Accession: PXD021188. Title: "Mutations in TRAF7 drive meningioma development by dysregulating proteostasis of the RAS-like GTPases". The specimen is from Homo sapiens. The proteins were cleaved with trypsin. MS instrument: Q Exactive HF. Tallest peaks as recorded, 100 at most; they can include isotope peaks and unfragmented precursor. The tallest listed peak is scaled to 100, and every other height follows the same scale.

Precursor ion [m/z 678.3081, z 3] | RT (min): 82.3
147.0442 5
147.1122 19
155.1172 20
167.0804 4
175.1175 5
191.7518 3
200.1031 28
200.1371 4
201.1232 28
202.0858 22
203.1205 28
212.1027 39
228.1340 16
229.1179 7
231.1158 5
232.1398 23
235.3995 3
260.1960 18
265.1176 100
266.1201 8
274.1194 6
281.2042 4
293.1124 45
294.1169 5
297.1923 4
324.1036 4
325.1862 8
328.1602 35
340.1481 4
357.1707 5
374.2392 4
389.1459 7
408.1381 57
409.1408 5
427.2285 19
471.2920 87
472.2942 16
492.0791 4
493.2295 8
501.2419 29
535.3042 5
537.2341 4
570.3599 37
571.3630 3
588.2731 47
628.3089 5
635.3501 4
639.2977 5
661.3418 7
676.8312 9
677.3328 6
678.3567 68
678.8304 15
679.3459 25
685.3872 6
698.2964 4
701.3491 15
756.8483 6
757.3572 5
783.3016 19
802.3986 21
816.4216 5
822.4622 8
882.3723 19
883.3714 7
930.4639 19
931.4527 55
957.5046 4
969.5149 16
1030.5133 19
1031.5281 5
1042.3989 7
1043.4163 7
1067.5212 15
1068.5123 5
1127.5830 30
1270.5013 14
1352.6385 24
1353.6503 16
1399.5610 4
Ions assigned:
147.1122 y1+
260.1960 y2+
265.1176 a2+
266.1201 a2+ iso1
293.1124 b2+
294.1169 b2+ iso1
325.1862 internal PNI
374.2392 y3+
389.1459 internal DIC(+57.02)
408.1381 b3+
409.1408 b3+ iso1
471.2920 y4+
472.2942 y4+ iso1
570.3599 y5+
571.3630 y5+ iso1
628.3089 y11++
685.3872 y6+
756.8483 y13++
816.4216 y7+
930.4639 y8+
1067.5212 y9+
Interpretation: YEDIC(+57.02)PSTHNMDVPNIK (almost certain, 99%)
PTMs: carbamidomethylation on C5 | Calculated mass: 2031.9030 Da | Precursor mass error: -0.3 ppm | Cleavages seen: 13 of 16 | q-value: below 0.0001 | Stretches of unproven order: Y1-E2, C5-P6, S7-T8